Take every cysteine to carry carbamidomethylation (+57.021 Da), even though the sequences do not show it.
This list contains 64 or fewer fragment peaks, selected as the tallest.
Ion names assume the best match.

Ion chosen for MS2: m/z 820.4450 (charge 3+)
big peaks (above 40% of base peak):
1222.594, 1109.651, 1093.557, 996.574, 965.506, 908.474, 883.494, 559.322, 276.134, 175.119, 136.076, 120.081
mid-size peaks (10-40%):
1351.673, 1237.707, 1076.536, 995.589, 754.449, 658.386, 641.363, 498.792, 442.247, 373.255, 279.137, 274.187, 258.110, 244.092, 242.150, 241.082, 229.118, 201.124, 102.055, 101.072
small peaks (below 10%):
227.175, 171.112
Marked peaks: 101.07: immonium Q | 102.06: immonium E | 136.08: immonium Y | 175.12: y1 | 201.12: internal EV-CO | 227.18: b2 | 229.12: internal EV | 242.15: internal LQ | 258.11: internal QE | 274.19: y2 | 373.26: y3 | 442.25: b7²⁺ | 498.79: b8²⁺ | 559.32: y5 | 641.36: b5 | 658.39: y6 | 754.45: b6 | 883.49: b7 | 908.47: y8 | 965.51: y9 | 996.57: b8 | 1076.54: y10-NH3 | 1093.56: y10 | 1109.65: b9 | 1222.59: y11 | 1237.71: b10
Assignment: LLREELQ(deam)LLQEQGSYVGEVVR
Confidence: 99%
Modified residues: deamidation on Q7
Formula: C108H179N29O36
Calculated monoisotopic mass: 2458.3068 Da
Precursor error: +2.6 ppm
Share of listed intensity explained: 84%
Protein: 26S proteasome regulatory subunit 8 (PSMC5, P62195)
Protein positions: 58-78
Precursor neutral mass: 2458.313 Da
Stretches of unproven order: R3-E5, S14-Y15, G17-E18

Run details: Sampled organism(s): Homo sapiens. Experimental condition: strain: HCT116; material: cells; genotype: PSMD6-EGFP-3xFLAG knock-in (homozygous); treatment: formaldehyde cross-linking 0.2%; extract: anti-FLAG pull-down, FLAG peptide elution. Proteins were proteolysed with trypsin. Instrument: Q Exactive, HCD.